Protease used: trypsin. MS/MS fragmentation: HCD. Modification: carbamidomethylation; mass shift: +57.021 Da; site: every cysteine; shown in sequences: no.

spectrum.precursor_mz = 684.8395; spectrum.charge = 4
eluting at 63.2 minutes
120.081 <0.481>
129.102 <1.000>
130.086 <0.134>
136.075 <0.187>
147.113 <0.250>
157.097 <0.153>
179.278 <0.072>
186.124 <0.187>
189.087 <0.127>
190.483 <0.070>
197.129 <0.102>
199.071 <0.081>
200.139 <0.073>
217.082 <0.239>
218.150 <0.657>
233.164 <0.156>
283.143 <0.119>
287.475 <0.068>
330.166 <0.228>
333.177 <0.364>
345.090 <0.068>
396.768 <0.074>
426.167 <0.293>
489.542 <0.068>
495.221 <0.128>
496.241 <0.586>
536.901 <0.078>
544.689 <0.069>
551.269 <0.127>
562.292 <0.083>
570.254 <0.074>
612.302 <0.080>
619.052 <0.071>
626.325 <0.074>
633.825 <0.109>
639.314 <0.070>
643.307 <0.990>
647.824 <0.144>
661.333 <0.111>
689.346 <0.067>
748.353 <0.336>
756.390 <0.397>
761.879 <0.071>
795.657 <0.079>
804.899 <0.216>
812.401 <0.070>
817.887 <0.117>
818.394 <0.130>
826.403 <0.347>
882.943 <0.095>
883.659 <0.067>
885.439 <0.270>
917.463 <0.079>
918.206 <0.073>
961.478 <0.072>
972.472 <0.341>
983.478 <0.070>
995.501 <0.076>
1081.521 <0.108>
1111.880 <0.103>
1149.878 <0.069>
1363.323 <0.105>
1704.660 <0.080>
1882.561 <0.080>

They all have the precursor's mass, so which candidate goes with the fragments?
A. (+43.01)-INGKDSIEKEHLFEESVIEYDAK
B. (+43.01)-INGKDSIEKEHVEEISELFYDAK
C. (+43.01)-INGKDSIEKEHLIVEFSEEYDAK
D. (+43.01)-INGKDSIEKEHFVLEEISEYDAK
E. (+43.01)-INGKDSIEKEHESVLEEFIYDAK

(B)
In terms of matched b and y ions, the counts are 7 for A, 15 for B, 7 for C, 7 for D and 9 for E.

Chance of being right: 99%
Interpreted peaks: 120.081 immonium F; 129.102 a1; 130.086 y1-NH3; 136.075 immonium Y; 147.113 y1; 157.097 b1; 186.124 internal GK; 189.087 internal SE-CO; 199.071 internal SE-H2O; 200.139 y2-H2O; 217.082 internal SE; 218.150 y2; 330.166 internal SIE; 333.177 y3; 426.167 internal FYD; 495.221 internal EHVE; 496.241 y4; 551.269 b14³⁺; 639.314 b11-NH3²⁺; 643.307 y5; 647.824 b11²⁺; 756.390 y6; 761.879 b13²⁺; 817.887 b14-NH3²⁺; 818.394 b14-NH3²⁺ M+1; 826.403 b14²⁺; 882.943 b15²⁺; 885.439 y7; 972.472 y8; 983.478 y16²⁺